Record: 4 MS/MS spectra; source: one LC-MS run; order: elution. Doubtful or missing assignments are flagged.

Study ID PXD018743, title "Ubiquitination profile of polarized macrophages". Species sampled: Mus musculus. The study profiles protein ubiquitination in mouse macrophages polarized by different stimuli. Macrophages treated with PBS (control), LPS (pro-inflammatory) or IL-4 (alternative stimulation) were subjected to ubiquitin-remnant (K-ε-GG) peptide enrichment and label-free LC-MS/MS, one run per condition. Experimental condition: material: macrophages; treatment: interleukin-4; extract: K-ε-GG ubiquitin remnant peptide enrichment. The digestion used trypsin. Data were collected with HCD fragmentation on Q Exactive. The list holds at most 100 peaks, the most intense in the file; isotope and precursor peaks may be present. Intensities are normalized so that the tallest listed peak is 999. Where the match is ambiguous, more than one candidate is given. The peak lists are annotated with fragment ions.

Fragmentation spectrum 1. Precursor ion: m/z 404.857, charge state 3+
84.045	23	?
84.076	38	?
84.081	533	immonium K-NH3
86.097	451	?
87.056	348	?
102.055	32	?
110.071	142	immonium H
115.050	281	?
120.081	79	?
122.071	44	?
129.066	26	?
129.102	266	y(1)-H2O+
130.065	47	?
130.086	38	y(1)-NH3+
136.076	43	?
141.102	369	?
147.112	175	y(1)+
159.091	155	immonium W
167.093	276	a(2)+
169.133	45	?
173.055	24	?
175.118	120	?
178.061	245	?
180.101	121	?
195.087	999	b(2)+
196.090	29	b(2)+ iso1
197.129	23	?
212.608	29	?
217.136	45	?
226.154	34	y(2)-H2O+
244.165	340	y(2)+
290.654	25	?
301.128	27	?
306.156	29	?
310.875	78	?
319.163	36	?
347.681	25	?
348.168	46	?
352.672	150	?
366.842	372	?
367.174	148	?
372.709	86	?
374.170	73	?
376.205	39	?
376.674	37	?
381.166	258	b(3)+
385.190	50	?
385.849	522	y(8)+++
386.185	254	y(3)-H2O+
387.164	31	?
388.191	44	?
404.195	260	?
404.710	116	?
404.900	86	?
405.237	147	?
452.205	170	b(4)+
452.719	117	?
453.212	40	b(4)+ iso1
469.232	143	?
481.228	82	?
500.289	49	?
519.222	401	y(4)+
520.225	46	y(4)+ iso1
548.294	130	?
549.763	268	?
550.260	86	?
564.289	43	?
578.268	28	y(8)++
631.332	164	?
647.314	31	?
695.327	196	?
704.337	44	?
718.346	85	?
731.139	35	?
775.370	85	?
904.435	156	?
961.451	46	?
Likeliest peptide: GHWAK[+114.0429]DC[+57.0215]PK [99%]
Backbone bonds with an ion: 7 of 8
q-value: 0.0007

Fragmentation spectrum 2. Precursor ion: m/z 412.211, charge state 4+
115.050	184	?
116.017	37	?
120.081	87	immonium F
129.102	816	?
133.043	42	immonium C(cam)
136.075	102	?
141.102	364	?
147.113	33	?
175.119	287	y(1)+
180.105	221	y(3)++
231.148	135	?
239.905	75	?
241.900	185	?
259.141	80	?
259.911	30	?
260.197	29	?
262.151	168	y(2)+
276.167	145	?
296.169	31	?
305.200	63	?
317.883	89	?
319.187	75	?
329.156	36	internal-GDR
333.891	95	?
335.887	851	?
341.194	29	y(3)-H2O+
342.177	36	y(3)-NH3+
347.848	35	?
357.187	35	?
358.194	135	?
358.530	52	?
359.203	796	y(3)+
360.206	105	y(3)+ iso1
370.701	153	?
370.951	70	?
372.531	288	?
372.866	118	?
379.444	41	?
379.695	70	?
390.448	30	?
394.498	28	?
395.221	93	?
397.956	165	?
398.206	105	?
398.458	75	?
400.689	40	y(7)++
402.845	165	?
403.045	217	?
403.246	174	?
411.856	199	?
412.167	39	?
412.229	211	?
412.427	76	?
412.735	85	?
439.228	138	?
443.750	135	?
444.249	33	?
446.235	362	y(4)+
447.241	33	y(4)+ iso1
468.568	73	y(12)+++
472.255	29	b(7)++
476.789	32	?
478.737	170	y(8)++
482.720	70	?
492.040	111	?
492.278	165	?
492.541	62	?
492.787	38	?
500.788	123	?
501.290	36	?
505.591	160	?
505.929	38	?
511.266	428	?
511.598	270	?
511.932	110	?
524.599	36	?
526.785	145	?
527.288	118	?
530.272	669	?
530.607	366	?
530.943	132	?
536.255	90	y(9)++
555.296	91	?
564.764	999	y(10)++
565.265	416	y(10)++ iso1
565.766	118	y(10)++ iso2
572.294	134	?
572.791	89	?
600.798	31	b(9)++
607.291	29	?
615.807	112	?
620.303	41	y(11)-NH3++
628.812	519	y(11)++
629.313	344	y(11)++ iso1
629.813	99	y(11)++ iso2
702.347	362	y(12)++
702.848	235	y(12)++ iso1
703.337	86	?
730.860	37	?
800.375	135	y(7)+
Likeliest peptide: K[+114.0429]FKGDRPPC[+57.0215]SPSR [65%]; else KFK[+114.0429]GDRPPC[+57.0215]SPSR [30%]
The site of the modification is ambiguous.

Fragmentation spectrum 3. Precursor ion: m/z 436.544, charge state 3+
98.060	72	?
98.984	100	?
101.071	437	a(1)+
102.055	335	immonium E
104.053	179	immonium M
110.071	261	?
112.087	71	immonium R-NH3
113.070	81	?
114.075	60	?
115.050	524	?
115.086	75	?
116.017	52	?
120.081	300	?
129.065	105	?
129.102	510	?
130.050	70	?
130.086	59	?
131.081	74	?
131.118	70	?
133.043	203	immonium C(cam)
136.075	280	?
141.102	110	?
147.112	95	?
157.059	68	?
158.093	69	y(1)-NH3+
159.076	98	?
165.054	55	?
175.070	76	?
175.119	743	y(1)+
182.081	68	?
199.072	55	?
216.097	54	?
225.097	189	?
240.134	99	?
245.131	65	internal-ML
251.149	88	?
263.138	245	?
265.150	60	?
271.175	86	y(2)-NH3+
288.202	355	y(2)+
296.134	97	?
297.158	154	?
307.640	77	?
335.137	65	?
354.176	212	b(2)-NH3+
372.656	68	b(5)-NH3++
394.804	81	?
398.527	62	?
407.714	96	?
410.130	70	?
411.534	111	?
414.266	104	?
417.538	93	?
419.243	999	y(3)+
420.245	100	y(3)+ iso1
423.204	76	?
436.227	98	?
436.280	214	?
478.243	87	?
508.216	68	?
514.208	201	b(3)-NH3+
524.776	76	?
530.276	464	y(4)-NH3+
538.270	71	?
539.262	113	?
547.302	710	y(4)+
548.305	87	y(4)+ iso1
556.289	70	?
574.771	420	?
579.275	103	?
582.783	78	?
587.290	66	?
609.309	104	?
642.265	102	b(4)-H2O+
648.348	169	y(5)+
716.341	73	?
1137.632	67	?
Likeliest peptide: QK[+114.0429]C[+57.0215]ETQMLR [95%]
Backbone bonds with an ion: 5 of 8
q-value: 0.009

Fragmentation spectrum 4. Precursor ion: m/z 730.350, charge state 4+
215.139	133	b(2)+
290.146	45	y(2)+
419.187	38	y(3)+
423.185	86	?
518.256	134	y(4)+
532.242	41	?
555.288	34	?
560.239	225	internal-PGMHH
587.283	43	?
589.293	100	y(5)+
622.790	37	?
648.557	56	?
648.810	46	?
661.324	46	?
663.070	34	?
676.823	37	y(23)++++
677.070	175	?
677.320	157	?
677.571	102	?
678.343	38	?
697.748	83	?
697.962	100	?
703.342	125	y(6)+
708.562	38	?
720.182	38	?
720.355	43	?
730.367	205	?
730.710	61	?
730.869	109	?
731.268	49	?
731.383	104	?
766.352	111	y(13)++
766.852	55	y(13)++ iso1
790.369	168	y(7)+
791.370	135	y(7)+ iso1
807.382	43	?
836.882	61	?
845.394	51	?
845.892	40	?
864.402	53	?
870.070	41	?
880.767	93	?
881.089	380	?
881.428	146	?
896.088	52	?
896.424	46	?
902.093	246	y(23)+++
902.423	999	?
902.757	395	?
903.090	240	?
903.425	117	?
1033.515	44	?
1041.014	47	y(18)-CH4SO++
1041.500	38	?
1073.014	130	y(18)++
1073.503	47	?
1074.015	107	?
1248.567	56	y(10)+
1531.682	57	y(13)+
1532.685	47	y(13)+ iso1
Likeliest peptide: TLPGMHHPIQM[+15.9949]KPADSEK[+114.0429]SNAVEDR [85%]; else TLPGM[+15.9949]HHPIQMKPADSEK[+114.0429]SNAVEDR [5%]
The site of the modification is ambiguous.
Backbone bonds with an ion: 10 of 24
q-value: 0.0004